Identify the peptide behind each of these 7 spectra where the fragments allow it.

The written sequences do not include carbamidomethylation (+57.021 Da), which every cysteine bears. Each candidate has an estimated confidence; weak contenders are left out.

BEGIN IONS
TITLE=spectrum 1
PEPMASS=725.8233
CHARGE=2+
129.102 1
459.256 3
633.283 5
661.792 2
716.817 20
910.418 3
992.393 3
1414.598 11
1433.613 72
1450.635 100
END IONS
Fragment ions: {"129.102": "y1-H2O", "459.256": "y5", "633.283": "y13(2+)", "661.792": "y14(2+)", "716.817": "precursor-H2O(2+)", "910.418": "y10", "992.393": "b10", "1450.635": "precursor"}
What it could be: {"QGPEESGLGDGTGPK plus a sodium ion in place of a proton (+21.982 Da), site not determined": "40%"}
Neutral mass: 1449.632 Da

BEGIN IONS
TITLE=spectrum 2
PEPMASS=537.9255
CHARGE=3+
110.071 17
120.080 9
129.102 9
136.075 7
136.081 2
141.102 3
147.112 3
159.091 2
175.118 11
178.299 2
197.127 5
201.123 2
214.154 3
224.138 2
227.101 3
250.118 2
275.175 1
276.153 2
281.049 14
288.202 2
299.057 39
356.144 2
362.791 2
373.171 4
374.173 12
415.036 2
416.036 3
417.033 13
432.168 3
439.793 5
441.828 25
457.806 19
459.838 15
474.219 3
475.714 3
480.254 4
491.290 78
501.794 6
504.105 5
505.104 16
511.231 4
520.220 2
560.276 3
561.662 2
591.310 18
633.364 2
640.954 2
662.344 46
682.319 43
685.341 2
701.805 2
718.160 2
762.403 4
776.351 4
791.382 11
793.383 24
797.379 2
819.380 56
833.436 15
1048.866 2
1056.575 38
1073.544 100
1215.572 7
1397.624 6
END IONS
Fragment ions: no ion series assigned
What it could be: no reliable match
Neutral mass: 1610.755 Da

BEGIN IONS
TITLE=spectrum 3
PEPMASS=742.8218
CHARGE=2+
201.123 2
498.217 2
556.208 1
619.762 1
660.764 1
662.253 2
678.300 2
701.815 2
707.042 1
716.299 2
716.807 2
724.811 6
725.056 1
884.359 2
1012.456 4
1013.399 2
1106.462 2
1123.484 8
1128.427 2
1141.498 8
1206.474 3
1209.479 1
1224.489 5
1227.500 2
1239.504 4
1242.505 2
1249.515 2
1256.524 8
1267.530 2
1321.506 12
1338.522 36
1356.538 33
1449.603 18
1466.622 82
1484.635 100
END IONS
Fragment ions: {"201.123": "a2", "619.762": "y10-H2O(2+)", "678.300": "y11(2+)", "1123.484": "y9-H2O", "1141.498": "y9", "1206.474": "b10-H2O", "1224.489": "b10", "1239.504": "y10-NH3", "1256.524": "y10", "1321.506": "b11-NH3", "1338.522": "b11", "1484.635": "precursor"}
What it could be: {"EVDEQMLNVQNK plus a calcium ion in place of two protons (+37.947 Da), site not determined": "40%"}
Neutral mass: 1483.629 Da

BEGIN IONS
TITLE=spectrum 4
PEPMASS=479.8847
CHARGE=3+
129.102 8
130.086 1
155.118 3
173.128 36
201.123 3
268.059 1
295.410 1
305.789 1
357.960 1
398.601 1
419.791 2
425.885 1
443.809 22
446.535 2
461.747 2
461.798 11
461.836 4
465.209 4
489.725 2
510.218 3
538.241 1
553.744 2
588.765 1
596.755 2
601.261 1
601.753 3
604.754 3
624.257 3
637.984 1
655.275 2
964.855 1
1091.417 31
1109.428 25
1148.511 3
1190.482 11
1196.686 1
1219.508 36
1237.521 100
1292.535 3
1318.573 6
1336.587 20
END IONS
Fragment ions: no ion series assigned
What it could be: no peptide assigned
Neutral mass: 1436.632 Da

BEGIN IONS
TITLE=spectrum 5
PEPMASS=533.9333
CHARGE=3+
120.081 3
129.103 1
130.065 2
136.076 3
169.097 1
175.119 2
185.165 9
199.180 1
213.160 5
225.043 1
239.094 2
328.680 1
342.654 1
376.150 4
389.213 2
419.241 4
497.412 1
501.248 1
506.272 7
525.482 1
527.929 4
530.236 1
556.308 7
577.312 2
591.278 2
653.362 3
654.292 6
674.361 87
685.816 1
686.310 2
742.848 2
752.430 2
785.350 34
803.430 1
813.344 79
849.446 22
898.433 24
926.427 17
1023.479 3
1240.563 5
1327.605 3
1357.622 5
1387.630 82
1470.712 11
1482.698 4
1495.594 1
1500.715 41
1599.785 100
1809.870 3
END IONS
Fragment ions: {"120.081": "F immonium", "169.097": "int. PA", "175.119": "y1", "185.165": "a2", "213.160": "b2", "328.680": "y6-H2O(2+)", "419.241": "y3", "506.272": "y4", "527.929": "precursor-H2O(3+)", "577.312": "y5", "674.361": "y6", "785.350": "a7", "813.344": "b7", "898.433": "a8", "926.427": "b8", "1023.479": "b9", "1240.563": "y11", "1387.630": "y12", "1482.698": "y13-H2O", "1500.715": "y13", "1599.785": "precursor"}
What it could be: {"VLFASQEIPASPFR with a calcium ion in place of two protons (+37.947 Da) (unlocalised)": "90%"}
From protein: Filamin-B (FLNB, O75369); Neutral mass: 1598.778 Da

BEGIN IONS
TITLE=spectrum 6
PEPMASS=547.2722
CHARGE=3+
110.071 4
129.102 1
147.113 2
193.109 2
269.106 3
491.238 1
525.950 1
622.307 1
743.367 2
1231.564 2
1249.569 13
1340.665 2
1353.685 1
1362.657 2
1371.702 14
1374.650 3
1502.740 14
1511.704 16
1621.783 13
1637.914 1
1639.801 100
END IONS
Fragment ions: {"110.071": "H immonium", "129.102": "y1-H2O", "147.113": "y1", "269.106": "b2", "743.367": "y14-NH3(2+)", "1231.564": "b12-H2O", "1249.569": "b12", "1353.685": "y13-H2O", "1362.657": "b13", "1371.702": "y13", "1502.740": "y14", "1639.801": "precursor"}
What it could be: {"HMVFLGGAVLADIMK + a calcium ion in place of two protons (+37.947 Da) (site open)": "40%"}
Neutral mass: 1638.795 Da

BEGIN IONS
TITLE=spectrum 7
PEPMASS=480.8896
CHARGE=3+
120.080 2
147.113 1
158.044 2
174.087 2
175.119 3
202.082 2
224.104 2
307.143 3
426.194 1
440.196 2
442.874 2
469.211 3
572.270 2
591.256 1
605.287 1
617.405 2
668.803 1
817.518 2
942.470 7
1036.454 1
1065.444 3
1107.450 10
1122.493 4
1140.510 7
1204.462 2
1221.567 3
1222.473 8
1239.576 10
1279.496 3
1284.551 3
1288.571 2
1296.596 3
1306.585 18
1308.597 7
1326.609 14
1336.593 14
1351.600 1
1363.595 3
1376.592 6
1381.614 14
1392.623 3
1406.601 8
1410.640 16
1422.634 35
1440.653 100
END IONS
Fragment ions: {"120.080": "F immonium", "174.087": "a2", "175.119": "y1", "202.082": "b2", "442.874": "y11(3+)", "1036.454": "y8-NH3", "1122.493": "y9-H2O", "1140.510": "y9", "1221.567": "y10-H2O", "1239.576": "y10", "1308.597": "y11-H2O", "1326.609": "y11", "1440.653": "precursor"}
What it could be: {"NSVSNFLHSLER, carrying a calcium ion in place of two protons (+37.947 Da) at an undetermined site": "35%"}
Neutral mass: 1439.647 Da

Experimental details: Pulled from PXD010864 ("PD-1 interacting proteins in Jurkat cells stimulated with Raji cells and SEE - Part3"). The sample analysed here came from Homo sapiens. Affinity purification-mass spectrometry of Twin-Strep-tagged PD-1 expressed in Jurkat T cells to define the PD-1 interactome after contact with Raji B cells, with or without PD-L1 and the superantigen SEE. Cells were lysed before or 2 and 5 min after contact, with untagged PD-1 Jurkat cells as specificity controls, in three biological replicates. The runs here are peak lists from data-dependent runs used for spectral library building. Digested with trypsin. Instrument of acquisition: Orbitrap Fusion Lumos. The peak lists were processed by MaxQuant, which moves fragments of known charge to their 1+ m/z.